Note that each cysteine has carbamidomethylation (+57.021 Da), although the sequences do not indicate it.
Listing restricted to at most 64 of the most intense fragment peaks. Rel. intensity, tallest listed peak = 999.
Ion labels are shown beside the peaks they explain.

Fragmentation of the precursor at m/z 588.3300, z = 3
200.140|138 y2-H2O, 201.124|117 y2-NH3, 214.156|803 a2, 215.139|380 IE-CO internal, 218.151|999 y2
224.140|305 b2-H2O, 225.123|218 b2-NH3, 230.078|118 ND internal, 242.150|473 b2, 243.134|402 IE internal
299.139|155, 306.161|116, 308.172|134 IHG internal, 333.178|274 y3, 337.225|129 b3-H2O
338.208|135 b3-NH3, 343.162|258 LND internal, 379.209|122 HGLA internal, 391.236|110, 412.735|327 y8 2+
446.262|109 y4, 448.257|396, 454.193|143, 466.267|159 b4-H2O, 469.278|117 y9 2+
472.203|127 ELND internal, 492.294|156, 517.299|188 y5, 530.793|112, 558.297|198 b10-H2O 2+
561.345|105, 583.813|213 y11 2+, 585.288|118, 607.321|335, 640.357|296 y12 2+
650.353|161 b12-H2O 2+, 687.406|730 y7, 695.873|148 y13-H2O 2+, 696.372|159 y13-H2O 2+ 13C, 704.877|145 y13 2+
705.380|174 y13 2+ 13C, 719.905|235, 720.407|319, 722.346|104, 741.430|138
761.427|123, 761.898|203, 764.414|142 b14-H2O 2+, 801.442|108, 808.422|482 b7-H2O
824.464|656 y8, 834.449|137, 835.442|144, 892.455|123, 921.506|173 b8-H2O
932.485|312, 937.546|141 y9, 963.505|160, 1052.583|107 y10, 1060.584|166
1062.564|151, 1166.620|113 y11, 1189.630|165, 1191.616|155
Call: QIIELNDIHGLAIDAK
Confidence: secure
Alternatives: n/a
Formula: C78H131N21O25
Intensity explained: 69%
Backbone bonds with an ion: 12 of 15
Source protein: Ommochrome-binding protein-like (LOC113515377, A0A6J1WT18)
Species: Galleria mellonella
Residues the ladder does not order: Q1-I2, G10-L11, A15-K16
Probably mixed in: LQFWEKGENAIGPFK, 3+, precursor 588.64. Ions: 391.236 y3, 448.257 y4, 561.345 y5, 932.485 y9, 1060.584 y10, 1189.630 y11

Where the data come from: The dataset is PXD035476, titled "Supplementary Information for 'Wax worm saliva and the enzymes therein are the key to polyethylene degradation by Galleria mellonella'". The sample was prepared from Galleria mellonella. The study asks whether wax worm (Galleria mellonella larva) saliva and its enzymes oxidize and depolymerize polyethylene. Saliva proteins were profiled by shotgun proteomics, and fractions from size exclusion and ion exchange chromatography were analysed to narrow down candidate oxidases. Conditions of this sample: material: saliva; time: larva; medium: beeswax. Proteins were digested with trypsin. Instrument for these spectra: Q Exactive HF.